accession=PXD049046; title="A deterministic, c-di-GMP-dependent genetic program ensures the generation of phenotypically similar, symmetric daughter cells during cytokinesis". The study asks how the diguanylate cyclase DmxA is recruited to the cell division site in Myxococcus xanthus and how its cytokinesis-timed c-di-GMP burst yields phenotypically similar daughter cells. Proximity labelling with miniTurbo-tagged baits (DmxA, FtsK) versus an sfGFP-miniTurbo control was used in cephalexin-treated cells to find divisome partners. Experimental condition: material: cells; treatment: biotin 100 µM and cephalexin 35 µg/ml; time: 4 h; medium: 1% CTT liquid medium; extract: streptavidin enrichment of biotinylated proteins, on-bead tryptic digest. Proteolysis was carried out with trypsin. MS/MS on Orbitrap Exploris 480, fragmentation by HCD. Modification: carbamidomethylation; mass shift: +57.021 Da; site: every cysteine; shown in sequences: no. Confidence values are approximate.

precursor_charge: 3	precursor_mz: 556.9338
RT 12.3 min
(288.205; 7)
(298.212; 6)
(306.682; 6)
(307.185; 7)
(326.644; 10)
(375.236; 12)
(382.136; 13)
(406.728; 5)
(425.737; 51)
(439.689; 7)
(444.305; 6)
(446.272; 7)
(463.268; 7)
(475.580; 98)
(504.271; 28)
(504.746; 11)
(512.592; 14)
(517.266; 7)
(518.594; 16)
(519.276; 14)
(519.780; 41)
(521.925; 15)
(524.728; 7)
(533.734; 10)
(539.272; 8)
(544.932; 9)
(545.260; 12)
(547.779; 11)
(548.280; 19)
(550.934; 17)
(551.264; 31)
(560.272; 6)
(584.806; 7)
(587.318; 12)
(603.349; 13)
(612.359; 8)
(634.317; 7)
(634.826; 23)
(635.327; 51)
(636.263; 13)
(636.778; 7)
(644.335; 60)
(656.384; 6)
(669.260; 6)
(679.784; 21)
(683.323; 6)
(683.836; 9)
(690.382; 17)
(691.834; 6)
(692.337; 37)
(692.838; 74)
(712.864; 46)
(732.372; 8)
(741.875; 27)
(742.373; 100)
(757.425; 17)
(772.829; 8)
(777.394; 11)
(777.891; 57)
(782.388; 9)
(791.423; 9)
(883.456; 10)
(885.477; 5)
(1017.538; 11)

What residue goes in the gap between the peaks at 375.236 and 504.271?
The observed gap, 129.035, agrees with the residue mass of glutamate (E), 129.043.

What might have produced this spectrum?
DEHNRPETSVESLR [secure, 99%]

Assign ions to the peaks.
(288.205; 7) [y2]
(298.212; 6) [unknown]
(306.682; 6) [unknown]
(307.185; 7) [unknown]
(326.644; 10) [b5^2]
(375.236; 12) [y3]
(382.136; 13) [b3]
(406.728; 5) [unknown]
(425.737; 51) [unknown]
(439.689; 7) [b7^2]
(444.305; 6) [unknown]
(446.272; 7) [unknown]
(463.268; 7) [unknown]
(475.580; 98) [y12^3]
(504.271; 28) [y4]
(504.746; 11) [unknown]
(512.592; 14) [unknown]
(517.266; 7) [unknown]
(518.594; 16) [y13^3]
(519.276; 14) [unknown]
(519.780; 41) [unknown]
(521.925; 15) [unknown]
(524.728; 7) [b9-H2O^2]
(533.734; 10) [b9^2]
(539.272; 8) [unknown]
(544.932; 9) [unknown]
(545.260; 12) [unknown]
(547.779; 11) [unknown]
(548.280; 19) [unknown]
(550.934; 17) [precursor-H2O^3]
(551.264; 31) [precursor-NH3^3]
(560.272; 6) [unknown]
(584.806; 7) [unknown]
(587.318; 12) [y10^2]
(603.349; 13) [y5]
(612.359; 8) [unknown]
(634.317; 7) [unknown]
(634.826; 23) [unknown]
(635.327; 51) [y11-H2O^2]
(636.263; 13) [unknown]
(636.778; 7) [unknown]
(644.335; 60) [y11^2]
(656.384; 6) [unknown]
(669.260; 6) [unknown]
(679.784; 21) [unknown]
(683.323; 6) [unknown]
(683.836; 9) [unknown]
(690.382; 17) [y6]
(691.834; 6) [unknown]
(692.337; 37) [unknown]
(692.838; 74) [unknown]
(712.864; 46) [y12^2]
(732.372; 8) [unknown]
(741.875; 27) [unknown]
(742.373; 100) [unknown]
(757.425; 17) [unknown]
(772.829; 8) [unknown]
(777.394; 11) [y13^2]
(777.891; 57) [unknown]
(782.388; 9) [unknown]
(791.423; 9) [y7]
(883.456; 10) [unknown]
(885.477; 5) [unknown]
(1017.538; 11) [y9]